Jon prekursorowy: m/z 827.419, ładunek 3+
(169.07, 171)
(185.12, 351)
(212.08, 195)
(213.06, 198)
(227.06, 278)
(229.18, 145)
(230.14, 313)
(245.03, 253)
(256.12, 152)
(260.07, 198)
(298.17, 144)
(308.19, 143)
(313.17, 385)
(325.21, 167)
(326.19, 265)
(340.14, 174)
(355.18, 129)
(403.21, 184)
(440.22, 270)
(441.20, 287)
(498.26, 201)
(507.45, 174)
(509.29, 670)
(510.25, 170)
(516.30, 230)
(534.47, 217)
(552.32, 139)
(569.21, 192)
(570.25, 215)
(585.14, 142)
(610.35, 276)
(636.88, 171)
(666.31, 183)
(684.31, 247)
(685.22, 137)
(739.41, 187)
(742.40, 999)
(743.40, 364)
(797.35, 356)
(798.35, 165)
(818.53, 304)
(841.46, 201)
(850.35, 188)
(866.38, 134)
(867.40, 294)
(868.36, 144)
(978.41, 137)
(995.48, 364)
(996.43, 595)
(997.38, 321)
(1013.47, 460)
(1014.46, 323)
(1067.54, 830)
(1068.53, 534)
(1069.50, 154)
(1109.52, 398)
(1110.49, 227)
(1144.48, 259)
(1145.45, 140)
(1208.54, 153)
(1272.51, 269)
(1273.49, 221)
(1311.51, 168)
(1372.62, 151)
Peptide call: SSVSHSVLSEMQVIEQETPVSAK(+8) - 99%
Modifications: a heavy SILAC label on K23
Chemical formula: C98[13C]6H174N26[15N]2O39S
Intensity explained: 49%
Bonds covered: 14 of 22
Organism: Homo sapiens
Precursor neutral mass: 2479.235 Da
Stretches of unproven order: S1-H5, S9-E10, P19-V20, S21-K23
Fragment ions:
(169.07, 171) none
(185.12, 351) none
(212.08, 195) none
(213.06, 198) none
(227.06, 278) none
(229.18, 145) none
(230.14, 313) none
(245.03, 253) none
(256.12, 152) b3-H2O
(260.07, 198) none
(298.17, 144) none
(308.19, 143) none
(313.17, 385) y3
(325.21, 167) none
(326.19, 265) none
(340.14, 174) none
(355.18, 129) none
(403.21, 184) none
(440.22, 270) none
(441.20, 287) none
(498.26, 201) b5
(507.45, 174) b10(2+)
(509.29, 670) y5
(510.25, 170) y5 13C
(516.30, 230) none
(534.47, 217) none
(552.32, 139) none
(569.21, 192) none
(570.25, 215) none
(585.14, 142) b6
(610.35, 276) y6
(636.88, 171) b12(2+)
(666.31, 183) b7-H2O
(684.31, 247) b7
(685.22, 137) b7 13C
(739.41, 187) y7
(742.40, 999) none
(743.40, 364) none
(797.35, 356) b8
(798.35, 165) b8 13C
(818.53, 304) none
(841.46, 201) none
(850.35, 188) y8-NH3
(866.38, 134) b9-H2O
(867.40, 294) y8
(868.36, 144) y8 13C
(978.41, 137) y9-H2O
(995.48, 364) b10-H2O
(996.43, 595) y9
(997.38, 321) y9 13C
(1013.47, 460) b10
(1014.46, 323) b10 13C
(1067.54, 830) none
(1068.53, 534) none
(1069.50, 154) none
(1109.52, 398) y10
(1110.49, 227) y10 13C
(1144.48, 259) b11
(1145.45, 140) b11 13C
(1208.54, 153) y11
(1272.51, 269) b12
(1273.49, 221) b12 13C
(1311.51, 168) none
(1372.62, 151) none

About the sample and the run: Sample organism: Homo sapiens. Recorded on Orbitrap Fusion. Expect fragment mass errors of up to 0.5 m/z.